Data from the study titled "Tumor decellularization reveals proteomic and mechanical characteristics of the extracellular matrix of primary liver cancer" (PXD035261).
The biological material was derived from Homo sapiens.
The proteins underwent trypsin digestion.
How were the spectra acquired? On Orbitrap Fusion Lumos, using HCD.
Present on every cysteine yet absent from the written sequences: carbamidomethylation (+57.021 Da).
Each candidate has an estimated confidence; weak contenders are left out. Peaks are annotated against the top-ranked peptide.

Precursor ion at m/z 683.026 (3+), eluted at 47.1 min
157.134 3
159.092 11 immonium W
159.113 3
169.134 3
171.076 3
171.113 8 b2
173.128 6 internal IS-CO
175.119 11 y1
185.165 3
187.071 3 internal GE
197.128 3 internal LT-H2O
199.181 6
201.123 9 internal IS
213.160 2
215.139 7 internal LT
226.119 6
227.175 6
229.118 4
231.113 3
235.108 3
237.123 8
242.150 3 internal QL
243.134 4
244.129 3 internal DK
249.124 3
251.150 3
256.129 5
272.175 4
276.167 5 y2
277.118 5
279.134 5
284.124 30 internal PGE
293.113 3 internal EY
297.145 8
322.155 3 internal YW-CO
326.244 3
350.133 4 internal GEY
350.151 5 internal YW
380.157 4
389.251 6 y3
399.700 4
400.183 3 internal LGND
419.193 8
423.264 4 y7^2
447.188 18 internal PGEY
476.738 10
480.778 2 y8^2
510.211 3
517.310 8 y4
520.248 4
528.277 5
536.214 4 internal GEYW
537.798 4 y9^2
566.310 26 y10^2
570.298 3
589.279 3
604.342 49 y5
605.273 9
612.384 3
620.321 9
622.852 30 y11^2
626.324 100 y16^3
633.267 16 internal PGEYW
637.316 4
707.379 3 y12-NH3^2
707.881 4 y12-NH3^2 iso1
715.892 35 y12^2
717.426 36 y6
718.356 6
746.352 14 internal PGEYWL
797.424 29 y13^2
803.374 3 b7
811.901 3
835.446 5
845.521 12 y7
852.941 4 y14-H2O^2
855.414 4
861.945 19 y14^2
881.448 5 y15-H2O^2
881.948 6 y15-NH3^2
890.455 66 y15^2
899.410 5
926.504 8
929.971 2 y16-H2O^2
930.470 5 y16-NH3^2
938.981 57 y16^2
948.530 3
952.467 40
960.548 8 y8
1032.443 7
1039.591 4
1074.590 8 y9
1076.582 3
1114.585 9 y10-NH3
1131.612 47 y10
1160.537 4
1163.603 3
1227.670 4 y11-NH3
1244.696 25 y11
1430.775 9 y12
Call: GLPGEYWLGNDKISQLTR
Assignment confidence: near certain, 99%
PTMs: none
Elemental formula: C92H143N25O28
Explained intensity: 76%
Backbone bonds with an ion: 16 of 17
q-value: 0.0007
Source protein: Fibrinogen beta chain (FGB, P02675)
Residues: 317-334
Protein's organism: Homo sapiens
Peptide ends: one end was not made by the enzyme
Order not shown by the fragments: G1-L2